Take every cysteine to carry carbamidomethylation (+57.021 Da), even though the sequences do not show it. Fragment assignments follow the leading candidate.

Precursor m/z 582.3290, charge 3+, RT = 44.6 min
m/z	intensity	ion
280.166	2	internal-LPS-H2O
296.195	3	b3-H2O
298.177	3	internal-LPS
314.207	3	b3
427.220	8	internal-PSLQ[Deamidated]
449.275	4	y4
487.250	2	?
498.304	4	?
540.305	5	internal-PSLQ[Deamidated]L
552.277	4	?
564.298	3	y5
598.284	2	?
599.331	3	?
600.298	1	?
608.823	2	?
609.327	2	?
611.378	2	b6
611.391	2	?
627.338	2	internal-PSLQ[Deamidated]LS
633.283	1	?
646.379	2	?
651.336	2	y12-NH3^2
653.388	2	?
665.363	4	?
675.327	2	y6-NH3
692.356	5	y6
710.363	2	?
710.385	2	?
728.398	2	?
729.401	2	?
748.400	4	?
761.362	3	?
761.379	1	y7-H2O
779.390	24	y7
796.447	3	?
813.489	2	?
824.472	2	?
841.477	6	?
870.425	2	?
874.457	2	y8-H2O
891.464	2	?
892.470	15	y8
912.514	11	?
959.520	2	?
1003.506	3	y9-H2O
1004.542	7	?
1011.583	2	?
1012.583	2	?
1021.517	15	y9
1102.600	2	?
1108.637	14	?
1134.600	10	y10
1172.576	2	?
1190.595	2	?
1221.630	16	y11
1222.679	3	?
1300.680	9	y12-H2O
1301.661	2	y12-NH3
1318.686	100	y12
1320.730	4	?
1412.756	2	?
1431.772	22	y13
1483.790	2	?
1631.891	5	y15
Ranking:
* ISILPSLQ[Deamidated]LSQDSSKK: 99%
Modified residues: deamidation on Q8; Calculated monoisotopic mass: 1743.9618 Da; Neutral mass: 1743.965 Da

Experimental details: Derived from Chryseobacterium nematophagum. Sample conditions: material: culture supernatant (secreted proteins); genotype: wild type; time: overnight culture; extract: TCA precipitation. Peptides were produced with trypsin as the protease. Recorded on timsTOF HT.